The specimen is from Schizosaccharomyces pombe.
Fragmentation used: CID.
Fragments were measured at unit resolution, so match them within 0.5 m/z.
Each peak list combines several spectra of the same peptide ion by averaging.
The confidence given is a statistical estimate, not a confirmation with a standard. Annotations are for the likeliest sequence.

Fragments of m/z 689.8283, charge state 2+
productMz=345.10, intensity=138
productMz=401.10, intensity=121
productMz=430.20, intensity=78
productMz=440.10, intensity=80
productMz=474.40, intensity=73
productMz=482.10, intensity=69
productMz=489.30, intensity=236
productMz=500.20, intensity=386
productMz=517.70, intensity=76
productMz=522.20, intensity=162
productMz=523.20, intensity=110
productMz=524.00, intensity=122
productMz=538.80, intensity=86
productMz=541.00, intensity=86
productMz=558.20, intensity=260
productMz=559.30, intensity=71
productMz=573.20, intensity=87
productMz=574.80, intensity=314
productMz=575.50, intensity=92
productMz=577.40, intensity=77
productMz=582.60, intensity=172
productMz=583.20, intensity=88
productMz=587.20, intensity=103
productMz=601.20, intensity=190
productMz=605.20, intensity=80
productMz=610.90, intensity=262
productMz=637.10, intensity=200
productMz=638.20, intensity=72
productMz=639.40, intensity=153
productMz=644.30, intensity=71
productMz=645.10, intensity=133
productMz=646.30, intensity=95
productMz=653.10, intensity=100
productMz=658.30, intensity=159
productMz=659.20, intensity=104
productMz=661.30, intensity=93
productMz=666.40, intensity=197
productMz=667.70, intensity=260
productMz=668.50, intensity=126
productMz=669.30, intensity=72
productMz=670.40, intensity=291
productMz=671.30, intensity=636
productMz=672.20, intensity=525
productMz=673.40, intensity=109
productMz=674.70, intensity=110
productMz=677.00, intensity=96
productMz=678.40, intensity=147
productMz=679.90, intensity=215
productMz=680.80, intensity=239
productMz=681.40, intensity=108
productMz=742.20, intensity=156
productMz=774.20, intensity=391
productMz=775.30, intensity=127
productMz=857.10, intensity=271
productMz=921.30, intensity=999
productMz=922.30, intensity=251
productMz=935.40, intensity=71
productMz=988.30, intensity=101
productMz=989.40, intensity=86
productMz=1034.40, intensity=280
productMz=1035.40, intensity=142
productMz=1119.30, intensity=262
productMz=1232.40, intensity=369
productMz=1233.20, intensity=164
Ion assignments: 345.10 b4; 430.20 a5; 440.10 b5-H2O; 517.70 y8++; 522.20 y4; 587.20 b6-H2O; 605.20 b6; 610.90 y10++; 637.10 y5; 638.20 y5 M+1; 639.40 y11++; 680.80 p-H2O++; 742.20 b7; 774.20 y6; 775.30 y6 M+1; 857.10 b8; 921.30 y7; 922.30 y7 M+1; 988.30 b9; 1034.40 y8; 1035.40 y8 M+1; 1119.30 b10; 1232.40 b11
ID: TGGEIFHDMMLK, probability 99%
Modified residues: none
Elemental formula: C60H95N15O18S2
Calculated monoisotopic mass: 1377.6421 Da
Explained intensity: 43%
Bonds covered: 10 of 11